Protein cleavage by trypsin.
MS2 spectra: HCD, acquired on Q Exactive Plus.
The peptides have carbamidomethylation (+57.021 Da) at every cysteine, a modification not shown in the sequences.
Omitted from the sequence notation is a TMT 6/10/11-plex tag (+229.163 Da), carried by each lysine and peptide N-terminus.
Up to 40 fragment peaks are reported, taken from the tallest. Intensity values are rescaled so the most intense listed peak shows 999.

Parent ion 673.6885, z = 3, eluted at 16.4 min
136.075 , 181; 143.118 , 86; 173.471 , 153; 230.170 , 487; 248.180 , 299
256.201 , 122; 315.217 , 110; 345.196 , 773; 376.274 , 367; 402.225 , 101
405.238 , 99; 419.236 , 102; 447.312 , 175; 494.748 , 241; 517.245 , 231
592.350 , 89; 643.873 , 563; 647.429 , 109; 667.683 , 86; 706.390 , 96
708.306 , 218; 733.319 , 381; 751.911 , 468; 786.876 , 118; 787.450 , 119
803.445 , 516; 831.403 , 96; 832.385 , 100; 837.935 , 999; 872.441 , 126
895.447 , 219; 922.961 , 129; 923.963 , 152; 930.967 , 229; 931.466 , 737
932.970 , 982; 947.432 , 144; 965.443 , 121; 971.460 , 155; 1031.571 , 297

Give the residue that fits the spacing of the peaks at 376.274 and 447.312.
Measured gap 71.038 versus residue mass 71.037: a match to alanine (A).

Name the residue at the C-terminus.
Lysine (K)

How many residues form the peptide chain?
14 residues in total.

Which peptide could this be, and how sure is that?
N[Deamidated]GDSEVRPFNPEAK
Certainty: secure

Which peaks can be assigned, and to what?
230.170: tag ion | 345.196: b1 | 376.274: y1 | 447.312: y2 | 494.748: b7^2 | 517.245: b3 | 643.873: y9^2 | 667.683: p-H2O^3 | 733.319: b5 | 751.911: y11^2 | 786.876: b12^2 | 787.450: y5 | 832.385: b6 | 837.935: y13^2 | 971.460: b7-NH3 | 1031.571: y7